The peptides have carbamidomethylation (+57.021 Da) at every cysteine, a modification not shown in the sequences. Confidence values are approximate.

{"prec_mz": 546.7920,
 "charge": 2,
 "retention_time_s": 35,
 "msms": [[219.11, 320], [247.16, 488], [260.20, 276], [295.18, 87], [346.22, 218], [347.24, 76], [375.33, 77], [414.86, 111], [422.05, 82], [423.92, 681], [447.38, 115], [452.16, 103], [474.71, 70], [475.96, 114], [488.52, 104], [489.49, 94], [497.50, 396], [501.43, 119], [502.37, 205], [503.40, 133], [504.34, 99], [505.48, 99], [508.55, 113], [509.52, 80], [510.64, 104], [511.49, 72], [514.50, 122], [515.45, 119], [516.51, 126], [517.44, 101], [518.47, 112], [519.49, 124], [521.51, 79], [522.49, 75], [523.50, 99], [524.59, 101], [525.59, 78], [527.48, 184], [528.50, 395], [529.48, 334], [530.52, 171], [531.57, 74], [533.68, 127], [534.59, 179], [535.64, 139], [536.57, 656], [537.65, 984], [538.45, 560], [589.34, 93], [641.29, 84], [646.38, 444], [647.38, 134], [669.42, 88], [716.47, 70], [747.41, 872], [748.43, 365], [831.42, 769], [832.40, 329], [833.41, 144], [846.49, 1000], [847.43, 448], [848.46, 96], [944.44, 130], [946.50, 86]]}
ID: VFVTGHTGFK - 99%
Molecular formula: C52H77N13O13
Mass error: -6.3 ppm
Share of listed intensity explained: 48%
Bonds covered: 7 of 9
Assigned peaks:
mz,ion
219.11,a2
247.16,b2
295.18,y5 2+
346.22,b3
423.92,y8 2+
447.38,b4
452.16,y4
497.50,y9 2+
537.65,prec-H2O 2+
589.34,y5
641.29,b6
646.38,y6
647.38,y6 isotope
747.41,y7
748.43,y7 isotope
846.49,y8
847.43,y8 isotope
946.50,b9

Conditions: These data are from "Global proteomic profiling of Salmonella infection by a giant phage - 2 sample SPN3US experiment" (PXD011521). Proteolysis: trypsin. Acquisition was done on LTQ Orbitrap Velos. MS2 resolution: low (0.5 m/z tolerance).